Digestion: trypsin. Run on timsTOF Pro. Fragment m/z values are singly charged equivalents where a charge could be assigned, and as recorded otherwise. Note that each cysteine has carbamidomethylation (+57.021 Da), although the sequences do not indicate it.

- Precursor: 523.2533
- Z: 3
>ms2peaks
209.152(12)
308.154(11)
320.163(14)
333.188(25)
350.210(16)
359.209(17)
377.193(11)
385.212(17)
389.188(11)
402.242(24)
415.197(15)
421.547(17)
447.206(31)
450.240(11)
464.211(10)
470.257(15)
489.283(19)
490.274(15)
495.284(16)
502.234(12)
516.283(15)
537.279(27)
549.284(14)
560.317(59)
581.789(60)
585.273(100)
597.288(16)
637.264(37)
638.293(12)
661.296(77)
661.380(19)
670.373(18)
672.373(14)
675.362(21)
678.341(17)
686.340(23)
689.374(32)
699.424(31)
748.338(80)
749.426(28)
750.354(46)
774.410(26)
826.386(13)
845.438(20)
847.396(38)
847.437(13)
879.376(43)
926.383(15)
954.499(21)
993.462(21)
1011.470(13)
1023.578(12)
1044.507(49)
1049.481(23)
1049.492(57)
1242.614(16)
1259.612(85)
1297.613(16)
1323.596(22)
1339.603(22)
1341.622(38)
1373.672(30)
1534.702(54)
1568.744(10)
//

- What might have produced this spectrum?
  GHNPLGLMYHDASR, probability 99%

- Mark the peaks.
  - y(5), 585.273
- y(11), 1259.612
- y(6), 748.338
- y(10)^2, 581.789
- y(7), 879.376
- b(7), 689.374
- y(12), 1373.672
- y(3), 333.188
- y(9), 1049.481
- a(7), 661.380
- y(12)-H2O^2, 678.341
- b(5)-NH3, 502.234

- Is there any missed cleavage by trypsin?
  Zero.

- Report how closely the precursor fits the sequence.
  The theoretical m/z is 523.2527, which gives an error of +1.2 ppm.